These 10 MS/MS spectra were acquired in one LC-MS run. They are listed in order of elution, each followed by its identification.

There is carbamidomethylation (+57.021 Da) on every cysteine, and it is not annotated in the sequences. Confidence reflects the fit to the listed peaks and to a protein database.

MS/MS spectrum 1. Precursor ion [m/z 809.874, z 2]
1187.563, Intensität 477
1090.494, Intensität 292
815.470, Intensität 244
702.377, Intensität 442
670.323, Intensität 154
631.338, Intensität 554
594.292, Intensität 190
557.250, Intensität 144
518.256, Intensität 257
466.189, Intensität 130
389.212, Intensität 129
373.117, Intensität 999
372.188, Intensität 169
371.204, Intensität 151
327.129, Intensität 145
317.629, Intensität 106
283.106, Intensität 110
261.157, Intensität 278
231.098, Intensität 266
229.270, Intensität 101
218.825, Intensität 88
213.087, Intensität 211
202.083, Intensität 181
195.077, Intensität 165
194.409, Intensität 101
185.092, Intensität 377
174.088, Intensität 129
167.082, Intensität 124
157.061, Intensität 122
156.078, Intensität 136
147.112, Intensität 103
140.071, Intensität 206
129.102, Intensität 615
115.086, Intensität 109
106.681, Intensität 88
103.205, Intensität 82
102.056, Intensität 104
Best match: ETNSPCDIALEQNK (99%)
Share of listed intensity explained: 76%; Bond coverage: 9 of 13
Fragment matches:
- 147.112: y1
- 261.157: y2
- 389.212: y3
- 518.256: y4
- 631.338: y5
- 702.377: y6
- 815.470: y7
- 1187.563: y10
- 594.292: y10++
- 231.098: b2
- 129.102: y1-H2O
- 371.204: y3-H2O
- 372.188: y3-NH3
- 213.087: b2-H2O
- 327.129: b3-H2O
- 102.056: a1
- 167.082: int. SP-H2O
- 174.088: int. NS-CO
- 185.092: int. SP
- 202.083: int. NS
- 373.117: int. PCD
- 670.323: int. PCDIAL

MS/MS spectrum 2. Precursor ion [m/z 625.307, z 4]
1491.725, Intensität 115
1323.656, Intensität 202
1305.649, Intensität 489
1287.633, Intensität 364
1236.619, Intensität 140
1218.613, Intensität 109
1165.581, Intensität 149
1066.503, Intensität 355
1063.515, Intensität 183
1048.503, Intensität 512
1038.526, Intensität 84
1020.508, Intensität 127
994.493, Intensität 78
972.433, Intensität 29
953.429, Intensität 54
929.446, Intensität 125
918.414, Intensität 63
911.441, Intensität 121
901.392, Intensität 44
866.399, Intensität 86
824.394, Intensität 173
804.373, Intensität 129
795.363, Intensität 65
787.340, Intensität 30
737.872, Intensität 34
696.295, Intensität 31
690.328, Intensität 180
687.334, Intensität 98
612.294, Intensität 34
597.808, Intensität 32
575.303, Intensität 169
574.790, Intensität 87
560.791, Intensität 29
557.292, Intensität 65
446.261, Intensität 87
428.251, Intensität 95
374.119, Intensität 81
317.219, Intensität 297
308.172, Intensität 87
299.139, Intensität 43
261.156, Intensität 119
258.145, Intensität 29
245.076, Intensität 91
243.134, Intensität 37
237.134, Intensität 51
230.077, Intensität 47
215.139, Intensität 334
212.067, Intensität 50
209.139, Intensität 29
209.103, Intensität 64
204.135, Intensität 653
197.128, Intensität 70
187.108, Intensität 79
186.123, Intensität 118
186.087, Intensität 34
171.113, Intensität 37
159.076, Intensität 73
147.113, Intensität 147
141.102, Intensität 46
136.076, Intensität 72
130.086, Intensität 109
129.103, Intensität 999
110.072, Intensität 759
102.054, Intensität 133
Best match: EIKGSDEVAHVASVSANNDEEIGK (99%)
Share of listed intensity explained: 81%; Bond coverage: 16 of 23
Fragment matches:
- 147.113: y1
- 204.135: y2
- 317.219: y3
- 446.261: y4
- 575.303: y5
- 690.328: y6
- 804.373: y7
- 918.414: y8
- 243.134: b2
- 428.251: b4
- 258.145: b5++
- 929.446: b9
- 1066.503: b10
- 1165.581: b11
- 1236.619: b12
- 1323.656: b13
- 129.103: y1-H2O
- 130.086: y1-NH3
- 186.123: y2-H2O
- 187.108: y2-NH3
- 557.292: y5-H2O
- 787.340: y7-NH3
- 901.392: y8-NH3
- 972.433: y9-NH3
- 612.294: b6-H2O
- 911.441: b9-H2O
- 1048.503: b10-H2O
- 574.790: b11-NH3++
- 1218.613: b12-H2O
- 1305.649: b13-H2O
- 1491.725: b15-H2O
- 102.054: a1
- 215.139: a2
- 1038.526: a10
- 159.076: int. AS
- 171.113: int. VA
- 186.087: int. AN
- 209.103: int. AH
- 209.139: int. HV-CO
- 230.077: int. ND
- 237.134: int. HV
- 245.076: int. DE
- 308.172: int. VAH
- 374.119: int. DEE
- 110.072: imm H

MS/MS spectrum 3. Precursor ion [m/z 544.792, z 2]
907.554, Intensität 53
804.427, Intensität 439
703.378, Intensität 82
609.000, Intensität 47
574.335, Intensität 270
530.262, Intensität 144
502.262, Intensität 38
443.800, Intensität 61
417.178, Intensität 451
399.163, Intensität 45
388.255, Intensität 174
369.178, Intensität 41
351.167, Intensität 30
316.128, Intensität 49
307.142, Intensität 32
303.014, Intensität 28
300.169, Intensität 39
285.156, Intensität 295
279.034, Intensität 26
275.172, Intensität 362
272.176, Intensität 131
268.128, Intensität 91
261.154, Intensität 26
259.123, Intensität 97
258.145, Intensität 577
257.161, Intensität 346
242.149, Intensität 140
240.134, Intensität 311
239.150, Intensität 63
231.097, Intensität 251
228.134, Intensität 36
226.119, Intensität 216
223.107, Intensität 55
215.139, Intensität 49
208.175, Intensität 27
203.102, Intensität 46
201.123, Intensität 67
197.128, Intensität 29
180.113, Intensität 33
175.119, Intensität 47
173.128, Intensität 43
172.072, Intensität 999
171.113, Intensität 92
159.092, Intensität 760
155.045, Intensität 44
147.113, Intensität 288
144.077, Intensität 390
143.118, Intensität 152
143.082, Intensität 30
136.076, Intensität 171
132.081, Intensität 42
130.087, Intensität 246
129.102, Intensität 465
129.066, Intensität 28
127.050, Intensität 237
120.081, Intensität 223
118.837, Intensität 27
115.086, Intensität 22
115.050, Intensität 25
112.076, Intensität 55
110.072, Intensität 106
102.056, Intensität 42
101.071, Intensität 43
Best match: NGITEWIQK (99%)
Share of listed intensity explained: 77%; Bond coverage: 7 of 8
Fragment matches:
- 147.113: y1
- 275.172: y2
- 388.255: y3
- 574.335: y4
- 703.378: y5
- 804.427: y6
- 172.072: b2
- 285.156: b3
- 129.102: y1-H2O
- 130.087: y1-NH3
- 258.145: y2-NH3
- 155.045: b2-NH3
- 268.128: b3-NH3
- 369.178: b4-NH3
- 144.077: a2
- 257.161: a3
- 143.118: int. GI-CO
- 171.113: int. GI
- 197.128: int. IT-H2O
- 203.102: int. TE-CO
- 215.139: int. IT
- 231.097: int. TE
- 242.149: int. IQ
- 272.176: int. WI-CO
- 300.169: int. WI
- 316.128: int. EW
- 399.163: int. TEW-H2O
- 417.178: int. TEW
- 530.262: int. ITEW
- 101.071: imm Q
- 102.056: imm E
- 159.092: imm W

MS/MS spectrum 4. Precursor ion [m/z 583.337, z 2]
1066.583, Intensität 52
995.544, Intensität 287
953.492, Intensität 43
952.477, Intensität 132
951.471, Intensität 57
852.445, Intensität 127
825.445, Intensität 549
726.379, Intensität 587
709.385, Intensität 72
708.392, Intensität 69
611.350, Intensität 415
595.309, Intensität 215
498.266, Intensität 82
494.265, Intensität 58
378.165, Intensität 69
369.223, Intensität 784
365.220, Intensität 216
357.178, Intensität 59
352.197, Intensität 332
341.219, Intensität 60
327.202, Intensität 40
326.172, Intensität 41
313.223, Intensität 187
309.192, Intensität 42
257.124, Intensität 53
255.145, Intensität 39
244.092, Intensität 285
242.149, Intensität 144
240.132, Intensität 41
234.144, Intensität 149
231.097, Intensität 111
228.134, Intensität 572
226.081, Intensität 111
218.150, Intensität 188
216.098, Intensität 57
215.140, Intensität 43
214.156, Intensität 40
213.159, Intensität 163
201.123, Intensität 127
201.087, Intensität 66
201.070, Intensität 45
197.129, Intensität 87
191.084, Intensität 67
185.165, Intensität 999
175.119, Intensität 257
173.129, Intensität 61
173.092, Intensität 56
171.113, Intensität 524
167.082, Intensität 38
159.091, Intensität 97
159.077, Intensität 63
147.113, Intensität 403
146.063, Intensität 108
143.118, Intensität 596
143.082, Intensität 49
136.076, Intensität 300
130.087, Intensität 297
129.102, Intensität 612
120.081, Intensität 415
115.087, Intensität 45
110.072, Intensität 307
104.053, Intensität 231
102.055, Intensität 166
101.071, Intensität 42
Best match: VAGLVDIEPPR (90%)
Share of listed intensity explained: 54%; Bond coverage: 9 of 10
Fragment matches:
- 175.119: y1
- 369.223: y3
- 498.266: y4
- 611.350: y5
- 726.379: y6
- 825.445: y7
- 995.544: y9
- 1066.583: y10
- 171.113: b2
- 228.134: b3
- 341.219: b4
- 255.145: y2-NH3
- 352.197: y3-NH3
- 143.118: a2
- 313.223: a4
- 185.165: int. LV-CO
- 213.159: int. LV
- 242.149: int. AGL
- 102.055: imm E

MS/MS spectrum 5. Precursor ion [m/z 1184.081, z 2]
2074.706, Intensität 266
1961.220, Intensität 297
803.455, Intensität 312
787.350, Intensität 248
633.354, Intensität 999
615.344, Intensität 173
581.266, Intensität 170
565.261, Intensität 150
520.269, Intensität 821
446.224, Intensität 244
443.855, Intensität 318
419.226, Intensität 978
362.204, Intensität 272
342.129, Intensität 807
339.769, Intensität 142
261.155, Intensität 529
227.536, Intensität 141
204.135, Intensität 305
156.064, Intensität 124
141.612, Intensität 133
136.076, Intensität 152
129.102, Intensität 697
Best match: KETSPEDVGGMYAAQGILTGTGGK (90%)
Share of listed intensity explained: 79%; Bond coverage: 9 of 23
Fragment matches:
- 204.135: y2
- 261.155: y3
- 362.204: y4
- 419.226: y5
- 520.269: y6
- 633.354: y7
- 803.455: y9
- 446.224: b4
- 787.350: b7
- 129.102: y1-H2O
- 615.344: y7-H2O
- 342.129: int. PED
- 136.076: imm Y

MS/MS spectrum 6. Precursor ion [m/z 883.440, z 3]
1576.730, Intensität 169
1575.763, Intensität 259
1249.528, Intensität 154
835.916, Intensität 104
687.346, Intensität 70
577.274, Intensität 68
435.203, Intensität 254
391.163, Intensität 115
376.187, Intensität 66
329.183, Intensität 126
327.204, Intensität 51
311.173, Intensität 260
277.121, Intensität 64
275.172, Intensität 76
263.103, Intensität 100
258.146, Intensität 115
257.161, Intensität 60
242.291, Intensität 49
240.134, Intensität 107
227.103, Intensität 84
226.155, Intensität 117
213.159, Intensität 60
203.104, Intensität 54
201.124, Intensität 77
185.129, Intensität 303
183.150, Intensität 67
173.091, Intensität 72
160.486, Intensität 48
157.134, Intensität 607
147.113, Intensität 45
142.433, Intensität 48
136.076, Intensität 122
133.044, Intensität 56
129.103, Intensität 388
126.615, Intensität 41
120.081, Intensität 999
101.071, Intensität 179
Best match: AIFDQAGVTAVPKTWEELDAACQK (90%)
Share of listed intensity explained: 73%; Bond coverage: 6 of 23
Fragment matches:
- 147.113: y1
- 275.172: y2
- 435.203: y3
- 577.274: y5
- 1575.763: y13
- 185.129: b2
- 129.103: y1-H2O
- 257.161: y2-H2O
- 258.146: y2-NH3
- 157.134: a2
- 173.091: int. TA
- 201.124: int. VT
- 226.155: int. PK
- 263.103: int. FD
- 327.204: int. PKT
- 329.183: int. AGVT
- 376.187: int. IFD
- 391.163: int. FDQ
- 101.071: imm Q
- 120.081: imm F
- 133.044: imm C(cam)

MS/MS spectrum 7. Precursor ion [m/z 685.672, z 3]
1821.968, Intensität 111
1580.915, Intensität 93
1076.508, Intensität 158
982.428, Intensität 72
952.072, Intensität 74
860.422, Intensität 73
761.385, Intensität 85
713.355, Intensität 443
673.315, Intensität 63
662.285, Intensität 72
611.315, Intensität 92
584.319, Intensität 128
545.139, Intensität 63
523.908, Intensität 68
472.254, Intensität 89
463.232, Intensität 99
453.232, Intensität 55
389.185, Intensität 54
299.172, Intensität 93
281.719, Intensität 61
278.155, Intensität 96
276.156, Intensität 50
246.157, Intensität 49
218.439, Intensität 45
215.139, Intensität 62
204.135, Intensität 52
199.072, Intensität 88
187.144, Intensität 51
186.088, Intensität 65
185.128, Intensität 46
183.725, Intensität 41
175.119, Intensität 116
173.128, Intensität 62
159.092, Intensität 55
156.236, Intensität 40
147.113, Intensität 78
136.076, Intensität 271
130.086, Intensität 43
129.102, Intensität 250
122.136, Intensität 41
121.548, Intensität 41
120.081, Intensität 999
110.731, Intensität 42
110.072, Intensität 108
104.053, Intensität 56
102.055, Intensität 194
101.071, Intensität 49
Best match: RENLAEFSEAFNALGQMK (90%)
Share of listed intensity explained: 59%; Bond coverage: 8 of 17
Fragment matches:
- 147.113: y1
- 278.155: y2
- 463.232: y4
- 761.385: y7
- 584.319: b5
- 713.355: b6
- 860.422: b7
- 1076.508: b9
- 129.102: y1-H2O
- 130.086: y1-NH3
- 389.185: y3-NH3
- 185.128: int. LA
- 186.088: int. NA
- 299.172: int. NLA
- 101.071: imm Q
- 102.055: imm E
- 104.053: imm M
- 120.081: imm F

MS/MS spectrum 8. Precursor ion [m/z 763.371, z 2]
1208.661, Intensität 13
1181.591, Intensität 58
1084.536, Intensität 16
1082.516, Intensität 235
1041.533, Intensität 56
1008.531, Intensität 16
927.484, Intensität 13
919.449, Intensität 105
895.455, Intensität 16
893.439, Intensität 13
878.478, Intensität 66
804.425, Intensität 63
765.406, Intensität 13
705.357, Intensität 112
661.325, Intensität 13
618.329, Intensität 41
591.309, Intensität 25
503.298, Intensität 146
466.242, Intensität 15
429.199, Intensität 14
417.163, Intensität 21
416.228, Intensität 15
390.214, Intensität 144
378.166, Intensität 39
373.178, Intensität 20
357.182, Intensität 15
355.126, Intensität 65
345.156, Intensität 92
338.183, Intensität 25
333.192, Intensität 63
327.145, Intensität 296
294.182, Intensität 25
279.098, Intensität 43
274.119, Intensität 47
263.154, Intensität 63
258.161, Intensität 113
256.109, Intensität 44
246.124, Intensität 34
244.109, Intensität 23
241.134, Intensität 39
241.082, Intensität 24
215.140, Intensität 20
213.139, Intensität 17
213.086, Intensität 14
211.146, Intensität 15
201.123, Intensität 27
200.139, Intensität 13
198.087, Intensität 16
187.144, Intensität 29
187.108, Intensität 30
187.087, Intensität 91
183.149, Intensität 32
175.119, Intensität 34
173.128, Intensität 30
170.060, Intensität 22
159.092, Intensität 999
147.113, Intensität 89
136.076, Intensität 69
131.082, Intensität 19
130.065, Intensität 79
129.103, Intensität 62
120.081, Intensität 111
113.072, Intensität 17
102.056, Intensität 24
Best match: ASWVYDVSDLGWK (99%)
Share of listed intensity explained: 69%; Bond coverage: 10 of 12
Fragment matches:
- 147.113: y1
- 333.192: y2
- 390.214: y3
- 503.298: y4
- 618.329: y5
- 705.357: y6
- 804.425: y7
- 919.449: y8
- 1082.516: y9
- 1181.591: y10
- 345.156: b3
- 129.103: y1-H2O
- 327.145: b3-H2O
- 131.082: a2
- 187.108: int. VS
- 244.109: int. GW
- 246.124: int. SW-CO
- 256.109: int. SW-H2O
- 274.119: int. SW
- 279.098: int. YD
- 378.166: int. VYD
- 417.163: int. DVSD
- 136.076: imm Y
- 159.092: imm W

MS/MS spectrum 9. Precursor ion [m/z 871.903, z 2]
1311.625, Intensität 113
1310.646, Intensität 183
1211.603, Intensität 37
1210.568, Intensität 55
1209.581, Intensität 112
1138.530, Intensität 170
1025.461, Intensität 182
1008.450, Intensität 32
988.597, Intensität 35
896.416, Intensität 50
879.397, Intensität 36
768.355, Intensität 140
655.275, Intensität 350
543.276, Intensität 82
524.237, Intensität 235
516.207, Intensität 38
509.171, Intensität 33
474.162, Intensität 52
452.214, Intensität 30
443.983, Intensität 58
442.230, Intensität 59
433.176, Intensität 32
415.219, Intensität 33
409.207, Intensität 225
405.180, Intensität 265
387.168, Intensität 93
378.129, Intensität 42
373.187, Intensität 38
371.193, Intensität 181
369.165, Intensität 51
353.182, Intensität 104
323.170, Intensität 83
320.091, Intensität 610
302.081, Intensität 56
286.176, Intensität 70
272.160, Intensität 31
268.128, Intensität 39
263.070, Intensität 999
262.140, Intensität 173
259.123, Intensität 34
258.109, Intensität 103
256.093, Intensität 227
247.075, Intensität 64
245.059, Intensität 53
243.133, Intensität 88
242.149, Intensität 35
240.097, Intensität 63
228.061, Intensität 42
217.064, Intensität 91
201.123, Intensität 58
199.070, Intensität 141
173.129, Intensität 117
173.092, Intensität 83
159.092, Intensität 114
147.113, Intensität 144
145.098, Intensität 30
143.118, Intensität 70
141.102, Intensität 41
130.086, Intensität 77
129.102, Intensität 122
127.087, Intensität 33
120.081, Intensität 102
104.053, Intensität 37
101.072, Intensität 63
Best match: M(ox)DGITALEQIMDFDK (99%)
Share of listed intensity explained: 79%; Bond coverage: 13 of 14
Fragment matches:
- 147.113: y1
- 262.140: y2
- 409.207: y3
- 524.237: y4
- 655.275: y5
- 768.355: y6
- 896.416: y7
- 1025.461: y8
- 1138.530: y9
- 1209.581: y10
- 263.070: b2
- 320.091: b3
- 433.176: b4
- 129.102: y1-H2O
- 130.086: y1-NH3
- 879.397: y7-NH3
- 199.070: b2-CH4SO
- 245.059: b2-H2O
- 256.093: b3-CH4SO
- 302.081: b3-H2O
- 516.207: b5-H2O
- 405.180: a4
- 145.098: int. TA-CO
- 173.092: int. TA
- 240.097: int. EQ-H2O
- 242.149: int. QI
- 243.133: int. LE
- 247.075: int. MD
- 258.109: int. EQ
- 272.160: int. GIT
- 286.176: int. ITA
- 353.182: int. LEQ-H2O
- 371.193: int. LEQ
- 373.187: int. QIM
- 378.129: int. DFD
- 415.219: int. TALE
- 442.230: int. ALEQ
- 509.171: int. MDFD
- 101.072: imm Q
- 104.053: imm M
- 120.081: imm F

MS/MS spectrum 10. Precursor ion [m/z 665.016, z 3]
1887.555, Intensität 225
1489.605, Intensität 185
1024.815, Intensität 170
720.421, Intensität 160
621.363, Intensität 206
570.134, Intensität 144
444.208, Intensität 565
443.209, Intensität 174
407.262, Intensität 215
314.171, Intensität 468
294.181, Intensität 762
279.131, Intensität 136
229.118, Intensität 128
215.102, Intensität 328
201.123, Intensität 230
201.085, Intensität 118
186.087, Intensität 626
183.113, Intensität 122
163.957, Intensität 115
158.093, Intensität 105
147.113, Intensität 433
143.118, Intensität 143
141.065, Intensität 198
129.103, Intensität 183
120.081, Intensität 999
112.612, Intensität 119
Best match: ANAELNDFGIEVVDVIFK (90%)
Share of listed intensity explained: 68%; Bond coverage: 6 of 17
Fragment matches:
- 147.113: y1
- 294.181: y2
- 407.262: y3
- 621.363: y5
- 720.421: y6
- 186.087: b2
- 129.103: y1-H2O
- 158.093: a2
- 201.085: int. AE
- 201.123: int. EV-CO
- 215.102: int. VD
- 229.118: int. EV
- 314.171: int. AEL
- 120.081: imm F

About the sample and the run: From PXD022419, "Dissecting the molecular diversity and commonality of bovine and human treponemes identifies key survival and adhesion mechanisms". Recorded for this sample: material: cell pellet. Enzymatic digestion was performed using trypsin. Mass spectrometer used: Q Exactive.